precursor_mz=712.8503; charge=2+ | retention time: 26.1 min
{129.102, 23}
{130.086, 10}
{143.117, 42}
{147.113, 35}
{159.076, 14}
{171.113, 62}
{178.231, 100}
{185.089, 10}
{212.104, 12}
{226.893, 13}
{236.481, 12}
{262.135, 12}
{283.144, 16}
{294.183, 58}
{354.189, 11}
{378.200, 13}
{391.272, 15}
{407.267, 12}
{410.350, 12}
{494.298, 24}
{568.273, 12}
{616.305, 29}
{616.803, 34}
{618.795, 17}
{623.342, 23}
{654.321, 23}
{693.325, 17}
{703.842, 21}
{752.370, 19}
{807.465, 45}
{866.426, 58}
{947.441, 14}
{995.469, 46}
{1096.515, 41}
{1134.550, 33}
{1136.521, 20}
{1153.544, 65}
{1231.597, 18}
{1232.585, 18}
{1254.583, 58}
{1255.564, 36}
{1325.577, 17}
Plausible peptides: {"VATGTENEESIFK": "firm, 99%"}
Chemical formula: C61H97N15O24; Cleavages seen: 10 of 12; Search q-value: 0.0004; Protein: Uncharacterized protein (I4F81_005209, A0ACC3BYS5); Protein positions: 310-322; Order taken from the database: V1-A2, N7-E8
Peak identities: 1153.544 y10 | 171.113 b2 | 294.183 y2 | 1254.583 y11 | 866.426 y7 | 995.469 y8 | 143.117 a2 | 1096.515 y9 | 147.113 y1 | 494.298 y4 | 623.342 y5 | 129.102 y1-H2O | 703.842 prec-H2O^2+ | 1136.521 y10-NH3 | 618.795 y11-H2O^2+ | 159.076 int(TG) | 407.267 y3 | 568.273 y10-H2O^2+ | 130.086 y1-NH3

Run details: The sample derives from Pyropia haitanensis. Sample conditions: material: thalli; treatment: desiccation to 5% relative water content. Digestion enzyme: trypsin. Spectra were recorded on Orbitrap Fusion Lumos using HCD fragmentation.